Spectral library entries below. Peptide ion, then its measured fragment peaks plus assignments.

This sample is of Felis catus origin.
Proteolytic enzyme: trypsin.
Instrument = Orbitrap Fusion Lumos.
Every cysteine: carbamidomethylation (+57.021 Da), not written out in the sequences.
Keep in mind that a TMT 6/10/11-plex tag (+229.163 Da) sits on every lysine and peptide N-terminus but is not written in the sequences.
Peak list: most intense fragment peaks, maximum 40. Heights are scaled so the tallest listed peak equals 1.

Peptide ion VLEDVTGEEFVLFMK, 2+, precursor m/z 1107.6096
<pre>
1) 102.055 ... 0.127 "E immonium"
2) 120.081 ... 0.231 "F immonium"
3) 134.340 ... 0.122
4) 148.109 ... 0.135
5) 162.760 ... 0.147
6) 165.062 ... 0.130
7) 195.153 ... 0.134
8) 230.170 ... 0.913 "cleaved tag"
9) 240.930 ... 0.152
10) 242.783 ... 0.158
11) 249.123 ... 0.150
12) 270.455 ... 0.150
13) 280.232 ... 0.153
14) 294.091 ... 0.169
15) 301.244 ... 0.275 "a1"
16) 329.237 ... 0.203 "b1"
17) 376.276 ... 0.351 "y1"
18) 386.138 ... 1.000
19) 471.225 ... 0.188
20) 499.222 ... 0.457
21) 507.314 ... 0.262 "y2"
22) 654.386 ... 0.228 "y3"
23) 686.392 ... 0.485 "b4"
24) 767.469 ... 0.250 "y4"
25) 785.459 ... 0.324 "b5"
26) 873.495 ... 0.268
27) 1138.669 ... 0.234
28) 1225.631 ... 0.294
29) 1328.731 ... 0.205
30) 1348.675 ... 0.324 "b10"
31) 1479.210 ... 0.196
</pre>
Chance of being right: 99%

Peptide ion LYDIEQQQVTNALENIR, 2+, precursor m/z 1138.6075
<pre>
1) 175.118 ... 0.204 "y1"
2) 178.239 ... 0.198
3) 230.169 ... 0.690 "cleaved tag"
4) 257.124 ... 0.074 "int(QQ)"
5) 315.258 ... 0.307 "a1"
6) 343.253 ... 0.439 "b1"
7) 402.245 ... 0.131 "y3"
8) 506.315 ... 0.154 "b2"
9) 548.915 ... 0.068
10) 570.379 ... 0.131
11) 619.191 ... 0.065
12) 621.343 ... 1.000 "b3"
13) 624.325 ... 0.073
14) 644.376 ... 0.079 "y5"
15) 715.407 ... 0.106 "y6"
16) 734.427 ... 0.212 "b4"
17) 817.427 ... 0.132
18) 863.469 ... 0.216 "b5"
19) 880.496 ... 0.069
20) 930.499 ... 0.156 "y8"
21) 991.526 ... 0.148 "b6"
22) 1029.569 ... 0.112 "y9"
23) 1119.587 ... 0.112 "b7"
24) 1130.101 ... 0.120 "parent-NH3++"
25) 1130.595 ... 0.352
26) 1157.626 ... 0.096 "y10"
27) 1158.626 ... 0.145
28) 1247.642 ... 0.131 "b8"
29) 1248.643 ... 0.181 "b8 iso1"
30) 1285.675 ... 0.076 "y11"
31) 1286.682 ... 0.137
32) 1346.722 ... 0.075 "b9"
33) 1413.745 ... 0.083 "y12"
34) 1414.737 ... 0.174
35) 1471.227 ... 0.073
36) 1543.786 ... 0.199 "b11-H2O"
37) 1655.865 ... 0.105 "y14"
38) 1656.865 ... 0.267
39) 1771.882 ... 0.081
40) 1934.985 ... 0.090
</pre>
Chance of being right: 99%

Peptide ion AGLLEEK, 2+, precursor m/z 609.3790
<pre>
1) 110.071 ... 0.092
2) 120.080 ... 0.205
3) 133.042 ... 0.140
4) 136.075 ... 0.329
5) 175.118 ... 0.196
6) 178.064 ... 0.112
7) 230.169 ... 1.000 "cleaved tag"
8) 230.181 ... 0.093
9) 237.167 ... 0.137
10) 237.669 ... 0.143
11) 245.124 ... 0.113
12) 299.138 ... 0.119
13) 358.228 ... 0.345 "b2"
14) 376.275 ... 0.525 "y1"
15) 443.315 ... 0.103 "a3"
16) 471.311 ... 0.324 "b3"
17) 473.326 ... 0.146
18) 496.250 ... 0.712
19) 505.317 ... 0.158 "y2"
20) 530.348 ... 0.196
21) 584.394 ... 0.239 "b4"
22) 598.259 ... 0.109
23) 600.314 ... 0.129
24) 600.865 ... 0.229 "parent-NH3++"
25) 625.377 ... 0.109
26) 634.360 ... 0.315 "y3"
27) 713.437 ... 0.181 "b5"
28) 722.389 ... 0.525
29) 747.444 ... 0.307 "y4"
30) 793.424 ... 0.256
31) 860.522 ... 0.402 "y5"
32) 988.474 ... 0.092
33) 988.575 ... 0.114
34) 1059.508 ... 0.186
35) 1059.621 ... 0.480
36) 1060.506 ... 0.226
37) 1060.624 ... 0.569
38) 1062.634 ... 0.332
39) 1063.512 ... 0.187
40) 1063.628 ... 0.549
</pre>
Chance of being right: 95%

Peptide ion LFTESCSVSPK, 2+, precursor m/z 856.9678
<pre>
1) 103.524 ... 0.097
2) 106.801 ... 0.100
3) 109.475 ... 0.113
4) 132.085 ... 0.117
5) 141.295 ... 0.116
6) 144.271 ... 0.133
7) 230.169 ... 0.810 "cleaved tag"
8) 231.304 ... 0.140
9) 340.059 ... 0.187
10) 343.255 ... 0.337 "b1"
11) 376.275 ... 0.404 "y1"
12) 383.325 ... 0.157
13) 406.965 ... 0.203
14) 437.611 ... 0.165
15) 440.098 ... 0.158
16) 443.373 ... 0.172
17) 446.724 ... 0.149
18) 473.327 ... 1.000 "y2"
19) 560.359 ... 0.302 "y3"
20) 720.409 ... 0.294 "b4"
21) 758.673 ... 0.172
22) 807.447 ... 0.238 "b5"
23) 824.951 ... 0.176
24) 1054.503 ... 0.342 "b7"
25) 1240.609 ... 0.344 "b9"
26) 1370.676 ... 0.343 "y10"
27) 1555.793 ... 0.278
28) 1575.529 ... 0.192
29) 1637.771 ... 0.204
</pre>
Chance of being right: 99%